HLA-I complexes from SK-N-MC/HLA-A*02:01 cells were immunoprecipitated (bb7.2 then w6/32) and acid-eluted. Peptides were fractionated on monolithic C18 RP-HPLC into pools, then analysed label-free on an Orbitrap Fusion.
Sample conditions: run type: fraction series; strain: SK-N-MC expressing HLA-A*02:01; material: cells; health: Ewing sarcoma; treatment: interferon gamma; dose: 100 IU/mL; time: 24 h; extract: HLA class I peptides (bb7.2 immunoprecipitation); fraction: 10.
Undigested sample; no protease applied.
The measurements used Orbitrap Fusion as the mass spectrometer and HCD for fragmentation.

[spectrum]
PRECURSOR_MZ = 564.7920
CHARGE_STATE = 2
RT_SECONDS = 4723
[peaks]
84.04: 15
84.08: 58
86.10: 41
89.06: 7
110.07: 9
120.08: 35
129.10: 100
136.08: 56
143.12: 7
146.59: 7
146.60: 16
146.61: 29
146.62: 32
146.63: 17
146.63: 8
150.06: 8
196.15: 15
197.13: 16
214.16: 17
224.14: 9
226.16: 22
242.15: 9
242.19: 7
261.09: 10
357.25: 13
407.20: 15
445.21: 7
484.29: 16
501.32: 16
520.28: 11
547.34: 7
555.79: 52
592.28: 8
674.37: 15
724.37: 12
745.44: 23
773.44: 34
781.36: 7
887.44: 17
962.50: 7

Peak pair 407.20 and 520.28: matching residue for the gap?
Taking the difference yields 113.08, in agreement with leucine or isoleucine (L/I), residue mass 113.08.

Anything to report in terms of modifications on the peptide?
None.

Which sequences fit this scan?
QLYGFLKEM - firm, 99%

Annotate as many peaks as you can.
84.08,imm K-NH3
136.08,imm Y
555.79,prec-H2O++
86.10,imm L/I
120.08,imm F
214.16,a2
887.44,y7
84.04,imm E-H2O
407.20,y3
724.37,y6
520.28,y4
261.09,y2-H2O
242.15,b2
224.14,b2-H2O
150.06,y1
592.28,b5-NH3
962.50,b8-NH3
445.21,b4-NH3